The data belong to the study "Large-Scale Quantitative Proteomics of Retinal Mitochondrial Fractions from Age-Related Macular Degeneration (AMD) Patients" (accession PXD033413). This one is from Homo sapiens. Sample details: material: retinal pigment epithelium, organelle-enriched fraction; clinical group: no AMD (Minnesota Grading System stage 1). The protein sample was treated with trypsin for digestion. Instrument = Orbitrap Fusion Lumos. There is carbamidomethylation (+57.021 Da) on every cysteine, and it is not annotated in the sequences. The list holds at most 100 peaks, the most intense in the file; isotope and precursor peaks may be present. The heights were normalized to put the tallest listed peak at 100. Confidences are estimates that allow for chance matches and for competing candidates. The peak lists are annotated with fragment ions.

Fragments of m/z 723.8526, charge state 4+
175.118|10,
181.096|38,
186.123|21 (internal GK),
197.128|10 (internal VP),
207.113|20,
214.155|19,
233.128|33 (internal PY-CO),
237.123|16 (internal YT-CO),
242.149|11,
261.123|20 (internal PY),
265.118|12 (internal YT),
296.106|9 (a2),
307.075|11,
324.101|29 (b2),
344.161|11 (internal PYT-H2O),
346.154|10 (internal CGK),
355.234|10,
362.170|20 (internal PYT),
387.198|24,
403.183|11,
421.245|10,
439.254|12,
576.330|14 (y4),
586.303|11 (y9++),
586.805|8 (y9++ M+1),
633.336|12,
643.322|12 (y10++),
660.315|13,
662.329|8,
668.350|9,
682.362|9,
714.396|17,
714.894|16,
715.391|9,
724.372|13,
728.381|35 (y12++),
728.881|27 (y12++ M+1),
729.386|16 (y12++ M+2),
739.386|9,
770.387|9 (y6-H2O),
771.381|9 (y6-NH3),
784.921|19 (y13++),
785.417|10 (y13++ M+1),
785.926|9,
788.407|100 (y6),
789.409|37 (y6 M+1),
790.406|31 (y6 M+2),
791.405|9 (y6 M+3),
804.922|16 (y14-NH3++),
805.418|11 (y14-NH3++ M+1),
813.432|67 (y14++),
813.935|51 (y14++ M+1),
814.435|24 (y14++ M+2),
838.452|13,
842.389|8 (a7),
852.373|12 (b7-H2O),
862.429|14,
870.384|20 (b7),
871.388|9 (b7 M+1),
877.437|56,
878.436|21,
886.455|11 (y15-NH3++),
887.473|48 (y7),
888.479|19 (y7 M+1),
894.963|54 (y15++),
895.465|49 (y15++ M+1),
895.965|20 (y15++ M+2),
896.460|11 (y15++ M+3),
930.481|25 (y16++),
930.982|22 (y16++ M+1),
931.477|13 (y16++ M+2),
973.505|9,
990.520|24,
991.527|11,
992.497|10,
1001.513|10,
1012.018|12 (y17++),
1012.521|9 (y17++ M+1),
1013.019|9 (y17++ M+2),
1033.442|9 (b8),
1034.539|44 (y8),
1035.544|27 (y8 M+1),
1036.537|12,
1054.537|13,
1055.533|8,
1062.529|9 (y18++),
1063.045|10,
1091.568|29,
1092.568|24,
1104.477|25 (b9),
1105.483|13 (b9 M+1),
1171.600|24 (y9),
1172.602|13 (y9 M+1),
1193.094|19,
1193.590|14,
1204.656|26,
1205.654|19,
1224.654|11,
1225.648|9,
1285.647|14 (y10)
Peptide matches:
1. YCGKPYTYAYGLGLNHFVPDRLCK, confident
Modified residues: only the fixed ones | Formula: C133H194N34O35S2 | Theoretical neutral mass: 2891.3887 Da | Explained intensity: 65% | Cleavages seen: 14 of 23 | Source protein: Retinoid isomerohydrolase (RPE65, Q16518) | Measured neutral mass: 2891.381 Da | Residues the ladder does not order: Y1-C2, G3-Y6, G13-L14, P19-D20, R21-K24